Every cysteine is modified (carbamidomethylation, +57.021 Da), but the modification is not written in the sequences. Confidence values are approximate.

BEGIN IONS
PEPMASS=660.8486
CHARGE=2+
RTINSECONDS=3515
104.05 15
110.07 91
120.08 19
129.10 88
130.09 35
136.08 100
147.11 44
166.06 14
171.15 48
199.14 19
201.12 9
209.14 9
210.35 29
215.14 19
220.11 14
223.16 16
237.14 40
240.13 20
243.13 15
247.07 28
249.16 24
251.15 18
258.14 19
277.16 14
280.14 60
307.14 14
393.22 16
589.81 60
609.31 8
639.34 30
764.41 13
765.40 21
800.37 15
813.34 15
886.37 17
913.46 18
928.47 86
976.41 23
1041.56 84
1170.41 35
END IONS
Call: (+43.01)-VHLYRPFSMK 90%
Monoisotopic mass: 1319.6809 Da | Mass error: +1.4 ppm | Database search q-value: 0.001 | Protein match: Pyruvate:ferredoxin oxidoreductase (pfo, Q183B6) | Observed mass: 1319.683 Da
Peak assignments: 136.08 [imm(Y)]; 110.07 [imm(H)]; 129.10 [y(1)-H2O]; 928.47 [y(7)]; 1041.56 [y(8)]; 589.81 [y(9)²⁺]; 280.14 [b(2)]; 147.11 [y(1)]; 130.09 [y(1)-NH3]; 249.16 [int(LY-CO)]; 765.40 [y(6)]; 120.08 [imm(F)]; 251.15 [int(HL)]; 223.16 [int(HL-CO)]; 393.22 [b(3)]; 104.05 [imm(M)]; 277.16 [int(LY)]; 609.31 [y(5)]

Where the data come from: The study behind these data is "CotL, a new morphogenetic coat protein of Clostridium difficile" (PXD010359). Sample: Clostridioides difficile 630. Sample details: strain: 630; material: spores; extract: total spore proteins, urea 8 M. The proteins were cleaved with trypsin. The fragmentation method was HCD, and the measurements were made on Q Exactive HF.